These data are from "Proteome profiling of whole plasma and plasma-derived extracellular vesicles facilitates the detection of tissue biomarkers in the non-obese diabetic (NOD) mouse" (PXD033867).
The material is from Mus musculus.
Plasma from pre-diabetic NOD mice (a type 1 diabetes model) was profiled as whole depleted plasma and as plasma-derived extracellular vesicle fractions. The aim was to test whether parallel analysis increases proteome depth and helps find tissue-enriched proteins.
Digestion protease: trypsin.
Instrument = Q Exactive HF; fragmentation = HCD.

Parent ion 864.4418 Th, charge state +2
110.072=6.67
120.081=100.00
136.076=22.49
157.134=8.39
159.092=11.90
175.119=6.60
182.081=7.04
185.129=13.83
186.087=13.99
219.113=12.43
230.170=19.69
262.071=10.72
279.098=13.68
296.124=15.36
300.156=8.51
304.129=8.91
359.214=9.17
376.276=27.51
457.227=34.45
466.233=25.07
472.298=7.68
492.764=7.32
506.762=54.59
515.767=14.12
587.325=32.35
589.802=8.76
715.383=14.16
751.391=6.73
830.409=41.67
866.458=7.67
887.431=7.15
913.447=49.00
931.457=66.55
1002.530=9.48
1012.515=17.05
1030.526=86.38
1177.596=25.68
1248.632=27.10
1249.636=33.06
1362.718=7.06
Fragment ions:
182.081: y1 +Y
296.124: y2 +N
359.214: b1 +[+229.1629]-E
472.298: b2 +L
587.325: b3 +D
715.383: b4 +Q
830.409: b5 +D
931.457: b6 +T
1030.526: b7 +V
1177.596: b8 +F
1248.632: b9 +A
279.098: y2-17
913.447: b6-18
1012.515: b7-18
1002.530: a7
157.134: int. AL-28
185.129: int. AL
186.087: int. AN
219.113: int. FA
120.081: F immonium
136.076: Y immonium
230.170: tag ion
1249.636: b9 M+1
Top hit: [+229.1629]-ELDQDTVFALANY [0.99]
Error: +4.3 ppm | Matched intensity: 72% | Bond coverage: 11 of 12 | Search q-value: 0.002 | Observed mass: 1726.869 Da | Specificity: one end was not made by the enzyme | Order not shown by the fragments: L10-A11